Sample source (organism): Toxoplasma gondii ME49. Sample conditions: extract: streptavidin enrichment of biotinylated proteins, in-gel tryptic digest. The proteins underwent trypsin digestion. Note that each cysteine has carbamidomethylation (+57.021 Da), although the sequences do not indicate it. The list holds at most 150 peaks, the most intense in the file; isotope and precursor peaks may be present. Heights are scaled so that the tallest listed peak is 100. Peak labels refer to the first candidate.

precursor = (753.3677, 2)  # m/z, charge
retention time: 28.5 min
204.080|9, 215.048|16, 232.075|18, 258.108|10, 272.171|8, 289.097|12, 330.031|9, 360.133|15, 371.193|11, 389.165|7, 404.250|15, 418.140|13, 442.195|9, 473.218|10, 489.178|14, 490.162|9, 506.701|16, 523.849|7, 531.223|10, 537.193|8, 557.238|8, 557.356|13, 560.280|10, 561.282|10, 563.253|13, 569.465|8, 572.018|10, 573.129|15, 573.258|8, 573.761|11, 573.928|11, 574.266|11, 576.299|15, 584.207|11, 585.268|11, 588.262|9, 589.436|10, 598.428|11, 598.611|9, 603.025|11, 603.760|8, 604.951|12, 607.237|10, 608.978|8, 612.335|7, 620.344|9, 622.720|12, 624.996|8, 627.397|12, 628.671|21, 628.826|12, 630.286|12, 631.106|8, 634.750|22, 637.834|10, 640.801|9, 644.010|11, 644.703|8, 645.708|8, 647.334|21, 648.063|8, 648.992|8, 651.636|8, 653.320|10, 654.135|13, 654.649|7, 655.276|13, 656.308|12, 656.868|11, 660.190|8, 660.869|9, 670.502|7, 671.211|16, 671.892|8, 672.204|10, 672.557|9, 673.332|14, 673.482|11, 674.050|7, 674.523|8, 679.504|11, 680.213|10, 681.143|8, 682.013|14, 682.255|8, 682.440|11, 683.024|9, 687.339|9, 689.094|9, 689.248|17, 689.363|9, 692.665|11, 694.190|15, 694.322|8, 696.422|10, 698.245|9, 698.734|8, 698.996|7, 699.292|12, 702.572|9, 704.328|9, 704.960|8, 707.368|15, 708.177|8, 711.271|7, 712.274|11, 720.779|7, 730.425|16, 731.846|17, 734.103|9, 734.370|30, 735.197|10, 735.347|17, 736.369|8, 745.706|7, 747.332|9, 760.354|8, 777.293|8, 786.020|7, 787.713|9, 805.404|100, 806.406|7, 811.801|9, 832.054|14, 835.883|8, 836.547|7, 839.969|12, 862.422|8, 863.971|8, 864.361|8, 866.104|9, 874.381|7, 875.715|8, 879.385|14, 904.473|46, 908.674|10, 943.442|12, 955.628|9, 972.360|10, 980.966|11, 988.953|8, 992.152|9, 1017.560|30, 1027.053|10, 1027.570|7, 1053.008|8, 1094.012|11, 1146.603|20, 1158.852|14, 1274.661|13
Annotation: y4 (404.250); y6 (576.299); y7 (647.334); y8 (734.370); y9 (805.404); y10 (904.473); y11 (1017.560); y12 (1146.603); y13 (1274.661); y13 2+ (637.834); b2 (232.075); b3 (360.133); b4 (489.178); y13-H2O 2+ (628.826); a2 (204.080); int. QEL (371.193); int. CQE (418.140); int. CQEL (531.223); y9 iso1 (806.406)
Candidate peptides:
- ACQELVASAGDTGVK, probability 99%
Intensity explained: 23%; Protein match: Tetratricopeptide repeat-containing protein (TGME49_268870, S8F0X8); Location: 468-482; Taxon: Toxoplasma gondii; Order not shown by the fragments: A1-C2, G10-D11, T12-K15